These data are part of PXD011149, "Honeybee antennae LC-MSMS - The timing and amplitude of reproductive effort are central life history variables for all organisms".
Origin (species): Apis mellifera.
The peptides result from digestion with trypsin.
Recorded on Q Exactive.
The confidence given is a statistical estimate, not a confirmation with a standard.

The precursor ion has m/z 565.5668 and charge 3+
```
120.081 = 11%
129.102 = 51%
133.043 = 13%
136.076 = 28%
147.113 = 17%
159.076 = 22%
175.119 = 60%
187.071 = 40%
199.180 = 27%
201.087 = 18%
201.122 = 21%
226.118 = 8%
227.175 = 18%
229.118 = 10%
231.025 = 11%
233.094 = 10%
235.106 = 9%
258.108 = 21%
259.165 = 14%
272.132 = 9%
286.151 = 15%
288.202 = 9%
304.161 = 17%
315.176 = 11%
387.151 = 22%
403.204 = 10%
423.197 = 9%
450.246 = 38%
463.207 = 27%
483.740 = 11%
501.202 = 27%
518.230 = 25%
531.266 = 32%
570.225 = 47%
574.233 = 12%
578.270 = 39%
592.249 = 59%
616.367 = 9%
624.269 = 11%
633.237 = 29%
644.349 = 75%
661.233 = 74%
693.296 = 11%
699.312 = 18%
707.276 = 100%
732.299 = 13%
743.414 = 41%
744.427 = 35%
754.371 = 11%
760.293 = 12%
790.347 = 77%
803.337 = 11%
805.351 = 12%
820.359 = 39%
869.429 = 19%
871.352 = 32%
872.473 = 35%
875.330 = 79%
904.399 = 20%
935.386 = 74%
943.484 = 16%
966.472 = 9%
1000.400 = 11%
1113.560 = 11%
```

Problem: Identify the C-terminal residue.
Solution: R, arginine.

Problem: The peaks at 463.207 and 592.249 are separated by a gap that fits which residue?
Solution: A difference of 129.042 is observed; it matches glutamate (E), residue mass 129.043.

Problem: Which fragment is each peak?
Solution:
175.119,y1
463.207,y3
592.249,y4
707.276,y5
820.359,y6
935.386,y7
272.132,b2
501.202,b4
661.233,b5
875.330,b7
286.151,y2-NH3
574.233,y4-H2O
803.337,y6-NH3
633.237,a5
133.043,immonium C(cam)

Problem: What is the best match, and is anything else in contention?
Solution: DRDNC[Carbamidomethyl]VDIDEC[Carbamidomethyl]QR, 0.99

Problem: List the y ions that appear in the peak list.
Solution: y1, y3, y4, y5, y6 and y7.